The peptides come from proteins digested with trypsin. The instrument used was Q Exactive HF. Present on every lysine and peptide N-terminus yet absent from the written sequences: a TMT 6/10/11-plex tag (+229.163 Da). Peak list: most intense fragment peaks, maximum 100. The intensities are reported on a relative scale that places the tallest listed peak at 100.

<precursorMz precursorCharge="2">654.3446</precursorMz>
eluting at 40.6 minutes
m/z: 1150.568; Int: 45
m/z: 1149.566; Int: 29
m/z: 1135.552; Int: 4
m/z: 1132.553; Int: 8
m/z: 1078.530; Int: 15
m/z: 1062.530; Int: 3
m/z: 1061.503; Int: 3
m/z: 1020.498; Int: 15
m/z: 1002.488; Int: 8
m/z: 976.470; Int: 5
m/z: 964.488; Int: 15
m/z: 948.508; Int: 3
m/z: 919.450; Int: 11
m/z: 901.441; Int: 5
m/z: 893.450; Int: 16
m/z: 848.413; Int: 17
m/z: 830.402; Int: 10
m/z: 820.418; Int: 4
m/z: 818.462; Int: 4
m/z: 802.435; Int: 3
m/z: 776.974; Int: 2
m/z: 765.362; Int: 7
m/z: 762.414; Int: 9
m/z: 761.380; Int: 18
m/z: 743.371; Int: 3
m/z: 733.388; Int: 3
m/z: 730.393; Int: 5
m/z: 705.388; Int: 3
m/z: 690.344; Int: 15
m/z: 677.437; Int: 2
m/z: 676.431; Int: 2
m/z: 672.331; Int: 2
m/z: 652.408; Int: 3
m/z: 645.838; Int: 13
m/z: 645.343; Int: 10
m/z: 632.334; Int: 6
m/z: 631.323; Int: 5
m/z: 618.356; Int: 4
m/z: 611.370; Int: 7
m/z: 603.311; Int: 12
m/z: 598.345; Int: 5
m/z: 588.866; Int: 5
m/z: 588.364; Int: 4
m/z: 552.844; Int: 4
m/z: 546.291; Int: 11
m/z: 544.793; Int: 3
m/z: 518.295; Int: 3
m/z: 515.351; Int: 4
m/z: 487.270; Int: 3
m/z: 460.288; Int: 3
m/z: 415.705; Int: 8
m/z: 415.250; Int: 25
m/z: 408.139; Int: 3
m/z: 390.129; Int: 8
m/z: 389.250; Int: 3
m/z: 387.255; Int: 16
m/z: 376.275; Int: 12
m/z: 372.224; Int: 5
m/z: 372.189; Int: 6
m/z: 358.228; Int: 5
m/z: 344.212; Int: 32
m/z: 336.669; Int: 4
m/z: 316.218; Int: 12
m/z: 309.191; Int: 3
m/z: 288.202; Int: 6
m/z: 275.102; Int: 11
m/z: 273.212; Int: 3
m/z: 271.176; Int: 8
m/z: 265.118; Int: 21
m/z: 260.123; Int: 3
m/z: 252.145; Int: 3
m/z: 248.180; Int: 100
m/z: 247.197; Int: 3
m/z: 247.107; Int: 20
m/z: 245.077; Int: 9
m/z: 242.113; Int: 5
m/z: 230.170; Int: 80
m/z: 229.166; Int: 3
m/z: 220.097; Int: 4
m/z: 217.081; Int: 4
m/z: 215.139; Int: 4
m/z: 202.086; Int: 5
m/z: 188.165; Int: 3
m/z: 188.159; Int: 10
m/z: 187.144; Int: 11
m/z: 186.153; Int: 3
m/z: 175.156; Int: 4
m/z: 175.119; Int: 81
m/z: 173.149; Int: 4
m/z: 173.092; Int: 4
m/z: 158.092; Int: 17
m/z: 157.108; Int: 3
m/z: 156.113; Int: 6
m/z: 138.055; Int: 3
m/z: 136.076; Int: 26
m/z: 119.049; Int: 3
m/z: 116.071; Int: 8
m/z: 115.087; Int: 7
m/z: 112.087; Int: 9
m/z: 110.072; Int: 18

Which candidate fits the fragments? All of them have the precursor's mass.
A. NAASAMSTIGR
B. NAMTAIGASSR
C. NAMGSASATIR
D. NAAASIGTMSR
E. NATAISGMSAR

C, namely NAMGSASATIR. Number of matched b and y ions: 5 for A, 7 for B, 18 for C, 5 for D and 6 for E.

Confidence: 99%
Fragment ions:
imm(R-NH3): 112.087
y1-H2O: 157.108
y1-NH3: 158.092
y1: 175.119
intact tag: 230.170
int. SAT-H2O: 242.113
int. SAT: 260.123
y2-NH3: 271.176
y2: 288.202
a1: 316.218
b1: 344.212
y3-NH3: 372.224
a2: 387.255
y3: 389.250
b2: 415.250
y4: 460.288
a3: 518.295
b3: 546.291
b4: 603.311
y6: 618.356
precursor-H2O++: 645.343
precursor-NH3++: 645.838
b5-H2O: 672.331
b5: 690.344
y7: 705.388
a6: 733.388
b6-H2O: 743.371
b6: 761.380
y8: 762.414
a7: 820.418
b7-H2O: 830.402
b7: 848.413
y9: 893.450
b8-H2O: 901.441
b8: 919.450
y10: 964.488
b9-H2O: 1002.488
b9: 1020.498